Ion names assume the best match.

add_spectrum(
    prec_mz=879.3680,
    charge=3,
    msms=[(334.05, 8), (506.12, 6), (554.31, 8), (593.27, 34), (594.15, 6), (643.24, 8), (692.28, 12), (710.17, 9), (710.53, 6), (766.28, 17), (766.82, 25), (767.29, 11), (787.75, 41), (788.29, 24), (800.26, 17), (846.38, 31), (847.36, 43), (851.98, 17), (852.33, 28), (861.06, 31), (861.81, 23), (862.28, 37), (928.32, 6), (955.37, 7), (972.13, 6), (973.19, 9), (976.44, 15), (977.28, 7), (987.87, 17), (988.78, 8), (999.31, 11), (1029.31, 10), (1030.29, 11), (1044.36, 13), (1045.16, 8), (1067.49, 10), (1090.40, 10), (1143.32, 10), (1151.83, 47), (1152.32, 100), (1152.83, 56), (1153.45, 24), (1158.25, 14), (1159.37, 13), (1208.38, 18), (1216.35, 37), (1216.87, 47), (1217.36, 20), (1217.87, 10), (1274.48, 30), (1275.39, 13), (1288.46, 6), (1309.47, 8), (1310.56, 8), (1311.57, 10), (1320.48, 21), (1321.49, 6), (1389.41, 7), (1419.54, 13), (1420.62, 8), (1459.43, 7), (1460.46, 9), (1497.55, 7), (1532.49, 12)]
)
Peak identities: y2 334.05 | b14²⁺ 766.82 | y7 847.36 | b9-H2O 955.37 | y8 976.44 | y8 isotope 977.28 | b18²⁺ 987.87 | b10 1044.36 | b21²⁺ 1152.32 | b22²⁺ 1216.87 | b12 1274.48 | b12 isotope 1275.39 | b13 1460.46
Peptide matches:
1. EEVTEGQAEATEWAEENADNVEW (strong)
Mods: none; Chemical formula: C111H158N28O47; Monoisotopic mass: 2635.0834 Da; Error: -0.5 ppm; Explained intensity: 29%; Bonds covered: 9 of 22; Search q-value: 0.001; From protein: Small ribosomal subunit protein uS2B (RPS0B, P46654); Position in protein: 230-252; Species: Saccharomyces cerevisiae; Measured neutral mass: 2635.082 Da; Order not shown by the fragments: E1-A10, T11-E12, N17-A18, D19-V21

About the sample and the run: Biological source: Saccharomyces cerevisiae. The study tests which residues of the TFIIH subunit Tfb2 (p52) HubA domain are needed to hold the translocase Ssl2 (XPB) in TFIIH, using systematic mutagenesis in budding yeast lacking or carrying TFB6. Sample details: material: Rad3-protein A immunoprecipitate (TFIIH) from whole-cell extract; medium: CSM minus leucine; extract: IgG pull-down, TEV elution, trypsin digest. The sample was digested using trypsin. Spectra were acquired on Orbitrap Eclipse. Expect fragment mass errors of up to 0.5 m/z.